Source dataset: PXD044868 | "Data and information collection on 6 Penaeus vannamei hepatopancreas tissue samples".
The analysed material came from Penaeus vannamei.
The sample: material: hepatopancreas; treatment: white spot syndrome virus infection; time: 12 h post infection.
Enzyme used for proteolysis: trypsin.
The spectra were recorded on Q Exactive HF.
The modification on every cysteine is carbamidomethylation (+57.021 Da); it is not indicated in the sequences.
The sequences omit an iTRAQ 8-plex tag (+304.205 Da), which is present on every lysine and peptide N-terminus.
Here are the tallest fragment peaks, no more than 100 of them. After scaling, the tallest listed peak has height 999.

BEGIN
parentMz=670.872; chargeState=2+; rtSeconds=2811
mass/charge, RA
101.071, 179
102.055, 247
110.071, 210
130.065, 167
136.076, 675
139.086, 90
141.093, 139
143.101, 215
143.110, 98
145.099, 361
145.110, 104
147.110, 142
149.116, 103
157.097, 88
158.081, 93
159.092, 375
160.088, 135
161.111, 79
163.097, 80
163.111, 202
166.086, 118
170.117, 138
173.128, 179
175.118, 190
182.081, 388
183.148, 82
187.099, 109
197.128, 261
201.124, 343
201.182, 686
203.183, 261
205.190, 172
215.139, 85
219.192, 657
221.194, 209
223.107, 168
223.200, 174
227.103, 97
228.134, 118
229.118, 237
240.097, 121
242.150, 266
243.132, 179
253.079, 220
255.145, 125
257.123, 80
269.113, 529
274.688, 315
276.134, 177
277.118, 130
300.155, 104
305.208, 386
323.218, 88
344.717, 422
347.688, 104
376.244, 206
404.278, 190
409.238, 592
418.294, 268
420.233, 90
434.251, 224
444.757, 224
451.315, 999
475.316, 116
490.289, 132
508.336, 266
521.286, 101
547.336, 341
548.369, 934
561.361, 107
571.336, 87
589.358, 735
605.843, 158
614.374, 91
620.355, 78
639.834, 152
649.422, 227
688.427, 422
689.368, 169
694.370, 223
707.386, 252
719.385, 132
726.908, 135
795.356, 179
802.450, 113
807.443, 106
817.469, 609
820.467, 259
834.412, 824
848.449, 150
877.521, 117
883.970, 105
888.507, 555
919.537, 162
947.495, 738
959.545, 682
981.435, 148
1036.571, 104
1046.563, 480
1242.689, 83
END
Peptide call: AGGVVEAAISY
Certainty: 99%
Formula: C53[13C]7H97N14[15N]O19
Theoretical neutral mass: 1339.7290 Da
Explained intensity: 21%
Bond coverage: 8 of 10
Measured neutral mass: 1339.729 Da
Termini: one end was not made by the enzyme
Ions assigned: 102.055 is immonium E; 136.076 is immonium Y; 182.081 is y1; 269.113 is y2; 300.155 is VEA internal; 490.289 is b3; 561.361 is a4; 589.358 is b4; 688.427 is b5; 817.469 is b6; 888.507 is b7; 959.545 is b8